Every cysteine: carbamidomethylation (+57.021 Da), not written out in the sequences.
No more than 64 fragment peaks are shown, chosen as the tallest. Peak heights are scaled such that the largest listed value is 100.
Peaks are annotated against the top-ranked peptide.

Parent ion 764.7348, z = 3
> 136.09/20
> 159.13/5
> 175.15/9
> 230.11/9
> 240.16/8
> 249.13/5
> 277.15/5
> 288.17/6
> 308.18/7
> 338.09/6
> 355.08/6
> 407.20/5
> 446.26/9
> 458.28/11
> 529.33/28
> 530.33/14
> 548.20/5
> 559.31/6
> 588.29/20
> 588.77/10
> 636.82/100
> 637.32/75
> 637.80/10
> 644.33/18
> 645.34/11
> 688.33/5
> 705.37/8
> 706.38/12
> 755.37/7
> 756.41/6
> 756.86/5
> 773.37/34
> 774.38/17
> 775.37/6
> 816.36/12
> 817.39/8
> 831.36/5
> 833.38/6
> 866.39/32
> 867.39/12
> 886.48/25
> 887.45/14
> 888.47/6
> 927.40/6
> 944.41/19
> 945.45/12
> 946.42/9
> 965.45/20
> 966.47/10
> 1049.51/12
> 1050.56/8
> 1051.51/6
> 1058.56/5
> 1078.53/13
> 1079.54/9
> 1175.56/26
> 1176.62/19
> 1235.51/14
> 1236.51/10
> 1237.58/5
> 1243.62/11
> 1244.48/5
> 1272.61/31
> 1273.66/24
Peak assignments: 136.09 (imm. Y); 175.15 (y1); 288.17 (y2); 458.28 (y4); 529.33 (y5); 644.33 (y6); 688.33 (b7); 755.37 (y7-H2O); 773.37 (y7); 774.38 (y7 iso1); 816.36 (b8); 817.39 (b8 iso1); 831.36 (y15^2); 886.48 (y8); 887.45 (y8 iso1); 927.40 (b9-NH3); 944.41 (b9); 945.45 (b9 iso1); 1049.51 (y9); 1235.51 (y11); 1236.51 (y11 iso1); 1243.62 (b12); 1244.48 (b12 iso1)
Possible sequences:
- IPVGTYGQQIGEYLEDAGIIR, 0.99
Modified residues: none
Molecular formula: C103H162N26O33
Theoretical neutral mass: 2291.1798 Da
Intensity explained: 34%
Backbone bonds with an ion: 13 of 20
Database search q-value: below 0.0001
Residues whose order the peaks leave open: I1-Y6, G11-E12, G18-I19

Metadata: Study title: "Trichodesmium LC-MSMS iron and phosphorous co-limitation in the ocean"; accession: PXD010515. This sample is of Trichodesmium erythraeum IMS101 origin. The sample: strain: IMS101. Cleaved with trypsin. Spectrometer: Orbitrap Fusion. MS2 resolution: low (0.5 m/z tolerance).